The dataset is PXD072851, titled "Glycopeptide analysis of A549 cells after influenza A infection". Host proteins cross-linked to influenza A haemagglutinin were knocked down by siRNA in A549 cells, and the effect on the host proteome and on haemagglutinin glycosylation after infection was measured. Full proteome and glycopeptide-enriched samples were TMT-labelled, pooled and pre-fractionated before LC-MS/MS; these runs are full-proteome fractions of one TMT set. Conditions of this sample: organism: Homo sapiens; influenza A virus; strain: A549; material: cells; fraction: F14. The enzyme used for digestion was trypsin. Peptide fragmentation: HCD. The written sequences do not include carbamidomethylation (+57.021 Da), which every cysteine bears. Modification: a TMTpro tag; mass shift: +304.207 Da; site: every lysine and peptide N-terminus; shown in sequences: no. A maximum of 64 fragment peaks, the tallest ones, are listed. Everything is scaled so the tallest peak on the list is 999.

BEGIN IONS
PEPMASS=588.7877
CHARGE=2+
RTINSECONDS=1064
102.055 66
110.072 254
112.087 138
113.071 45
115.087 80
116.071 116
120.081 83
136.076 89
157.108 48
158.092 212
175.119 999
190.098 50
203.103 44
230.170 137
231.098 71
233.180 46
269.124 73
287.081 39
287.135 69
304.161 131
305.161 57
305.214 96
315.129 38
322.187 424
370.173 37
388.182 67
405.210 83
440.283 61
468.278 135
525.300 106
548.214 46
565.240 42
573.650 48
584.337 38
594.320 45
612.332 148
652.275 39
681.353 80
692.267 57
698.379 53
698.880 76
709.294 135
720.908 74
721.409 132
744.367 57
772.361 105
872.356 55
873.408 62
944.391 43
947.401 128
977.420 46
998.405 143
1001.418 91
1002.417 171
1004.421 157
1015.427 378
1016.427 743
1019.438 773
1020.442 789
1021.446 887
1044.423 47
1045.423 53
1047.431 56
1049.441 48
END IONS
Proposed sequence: YGSCTER
Assignment confidence: firm
Modified residues: only the fixed ones
Chemical formula: C42[13C]7H78N12[15N]2O17S
Theoretical neutral mass: 1175.5566 Da
Backbone bonds with an ion: 6 of 6
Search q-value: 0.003
Peptide ends: one end was not made by the enzyme
Stretches of unproven order: none
Fragment annotation: 102.055 [immonium E], 112.087 [immonium R-NH3], 136.076 [immonium Y], 157.108 [y1-H2O], 158.092 [y1-NH3], 175.119 [y1], 287.135 [y2-NH3], 304.161 [y2], 305.214 [intact tag], 388.182 [y3-NH3], 405.210 [y3], 440.283 [a1], 468.278 [b1], 525.300 [b2], 548.214 [y4-NH3], 565.240 [y4], 584.337 [a3], 594.320 [b3-H2O], 612.332 [b3], 652.275 [y5], 692.267 [y6-NH3], 709.294 [y6], 744.367 [a4], 772.361 [b4], 873.408 [b5]